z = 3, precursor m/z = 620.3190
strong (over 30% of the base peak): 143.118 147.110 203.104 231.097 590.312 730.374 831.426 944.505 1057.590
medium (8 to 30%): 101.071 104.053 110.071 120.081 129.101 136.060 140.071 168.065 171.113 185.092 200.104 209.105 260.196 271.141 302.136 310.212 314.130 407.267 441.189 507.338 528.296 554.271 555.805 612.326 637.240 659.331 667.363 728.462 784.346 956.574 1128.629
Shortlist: {"TETEAAQALLTAMHLMK": 0.98}
Mods: none; Elemental formula: C79H135N21O26S2; Mass error: +1.2 ppm; Explained intensity: 67%; Cleavages seen: 9 of 16; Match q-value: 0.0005
Fragment ions: 147.110 -> y1, 528.296 -> y4, 659.331 -> y5, 730.374 -> y6, 831.426 -> y7, 944.505 -> y8, 1057.590 -> y9, 1128.629 -> y10, 231.097 -> b2, 129.101 -> y1-H2O, 555.805 -> y10-H2O²⁺, 314.130 -> b3-H2O, 784.346 -> b8-H2O, 203.104 -> a2, 200.104 -> int. AQ, 271.141 -> int. AAQ, 302.136 -> int. TEA, 441.189 -> int. TAMH, 101.071 -> imm Q, 104.053 -> imm M, 110.071 -> imm H

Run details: Sample species: Acipenser baerii. Comparative proteomic study of eggs and ovarian fluid collected from the same five hormonally stimulated Siberian sturgeon females in the spawning season. The aim was to characterise the protein composition of both materials and identify differentially abundant proteins and their functions. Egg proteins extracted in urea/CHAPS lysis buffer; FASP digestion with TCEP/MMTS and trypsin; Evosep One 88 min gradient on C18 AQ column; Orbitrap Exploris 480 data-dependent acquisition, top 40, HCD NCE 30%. The sample was digested using trypsin. Instrument: Orbitrap Exploris 480.